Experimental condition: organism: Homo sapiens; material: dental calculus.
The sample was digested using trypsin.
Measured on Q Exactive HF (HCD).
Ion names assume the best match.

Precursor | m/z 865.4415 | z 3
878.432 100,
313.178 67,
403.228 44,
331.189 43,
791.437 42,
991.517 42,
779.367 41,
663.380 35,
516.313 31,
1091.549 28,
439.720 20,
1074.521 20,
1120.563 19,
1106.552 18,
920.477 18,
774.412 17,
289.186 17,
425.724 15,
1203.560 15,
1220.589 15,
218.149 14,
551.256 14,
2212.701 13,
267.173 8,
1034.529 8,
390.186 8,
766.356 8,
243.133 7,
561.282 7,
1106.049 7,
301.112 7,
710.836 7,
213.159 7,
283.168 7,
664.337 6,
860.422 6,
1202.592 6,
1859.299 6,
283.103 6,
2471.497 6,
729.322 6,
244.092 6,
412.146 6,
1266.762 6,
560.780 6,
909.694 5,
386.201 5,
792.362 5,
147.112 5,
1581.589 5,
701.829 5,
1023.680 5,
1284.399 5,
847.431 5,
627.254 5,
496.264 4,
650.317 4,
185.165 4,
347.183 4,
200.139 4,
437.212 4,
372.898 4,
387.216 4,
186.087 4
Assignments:
y4 403.23
y7 791.44
y6 663.38
y5 516.31
y10 1091.55
y10-NH3 1074.52
y20++ isotope 1106.55
y8 920.48
y7-NH3 774.41
y3 289.19
y11-NH3 1203.56
y11 1220.59
y2 218.15
y9 1034.53
y20++ 1106.05
internal-EGN 301.11
internal-EGN-H2O 283.10
y4-NH3 386.20
y1 147.11
a2 200.14
internal-LGEH 437.21
Suggested sequence: QVRLGEHNIDVLEGNEQFINAAK (prob. 90%)
PTMs: none; Calculated monoisotopic mass: 2593.3249 Da; Precursor error: -8.5 ppm; Intensity explained: 39%; Bond coverage: 12 of 22; Neutral mass: 2593.303 Da; Termini: one end was not made by the enzyme; Residues whose order the peaks leave open: Q1-R3, L4-L12